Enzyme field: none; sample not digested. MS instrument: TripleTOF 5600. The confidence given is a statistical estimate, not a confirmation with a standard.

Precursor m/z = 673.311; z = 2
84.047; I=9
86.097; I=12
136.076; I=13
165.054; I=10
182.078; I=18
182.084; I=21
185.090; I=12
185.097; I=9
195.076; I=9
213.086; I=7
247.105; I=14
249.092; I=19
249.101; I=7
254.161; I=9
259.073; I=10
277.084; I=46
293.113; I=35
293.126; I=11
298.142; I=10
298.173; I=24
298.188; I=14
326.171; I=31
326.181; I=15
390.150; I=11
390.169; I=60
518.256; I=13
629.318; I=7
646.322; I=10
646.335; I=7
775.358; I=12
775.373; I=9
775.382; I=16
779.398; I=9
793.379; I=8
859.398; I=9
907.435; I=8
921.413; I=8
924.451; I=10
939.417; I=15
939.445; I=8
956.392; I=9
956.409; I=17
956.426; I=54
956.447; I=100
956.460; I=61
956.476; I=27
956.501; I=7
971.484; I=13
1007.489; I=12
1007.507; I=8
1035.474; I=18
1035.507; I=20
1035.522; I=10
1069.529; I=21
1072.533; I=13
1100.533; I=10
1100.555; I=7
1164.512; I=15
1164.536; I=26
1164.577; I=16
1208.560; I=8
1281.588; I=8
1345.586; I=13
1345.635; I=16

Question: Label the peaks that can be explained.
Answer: 182.08 y1 +Y, 859.40 y6, 956.45 y7 +P, 1069.53 y8 +I, 277.08 b2 +M[Oxidation]E, 390.17 b3 +I, 907.44 b7, 1035.51 b8 +Q, 518.26 b8++, 1164.54 b9 +E, 293.11 y2-H2O, 939.42 y7-NH3, 213.09 b2-CH4SO, 259.07 b2-H2O, 326.17 b3-CH4SO, 1100.53 b9-CH4SO, 249.09 a2, 646.34 int. PRTYQ, 775.37 int. PRTYQE, 86.10 imm. L/I, 136.08 imm. Y

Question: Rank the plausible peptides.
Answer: M[Oxidation]EIPRTYQEY - 99%